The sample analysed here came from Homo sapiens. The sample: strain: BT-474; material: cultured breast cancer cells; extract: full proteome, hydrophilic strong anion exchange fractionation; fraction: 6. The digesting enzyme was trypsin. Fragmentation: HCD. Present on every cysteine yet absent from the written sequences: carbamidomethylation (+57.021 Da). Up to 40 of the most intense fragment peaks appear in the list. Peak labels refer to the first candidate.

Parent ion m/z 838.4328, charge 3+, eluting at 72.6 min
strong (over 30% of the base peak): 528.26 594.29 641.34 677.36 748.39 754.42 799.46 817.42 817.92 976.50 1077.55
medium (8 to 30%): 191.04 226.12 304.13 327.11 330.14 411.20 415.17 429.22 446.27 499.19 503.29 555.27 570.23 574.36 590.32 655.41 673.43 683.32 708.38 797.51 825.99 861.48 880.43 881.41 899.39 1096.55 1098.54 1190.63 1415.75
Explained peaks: 226.12: internal-PGA; 415.17: b3; 446.27: y4; 499.19: internal-PSCPG; 503.29: y5; 528.26: b4; 555.27: internal-PGALTD; 570.23: internal-PSCPGA; 590.32: y6; 641.34: b5; 677.36: y7; 708.38: y15^2; 748.39: y8; 754.42: b6; 861.48: y9; 880.43: y18^2; 976.50: y10; 1077.55: y11; 1098.54: b9; 1190.63: y12; 1415.75: y15
Candidate sequences:
1. [Carbamyl]-YHALLIPSCPGALTDLASSGSLAR (confidence 0.99)
PTMs: carbamylation on the N-terminus; Chemical formula: C109H177N31O35S; Matched intensity: 62%; Bond coverage: 14 of 23; Protein: Glutamine amidotransferase-like class 1 domain-containing protein 1 (GATD1, Q8NB37); Observed mass: 2512.277 Da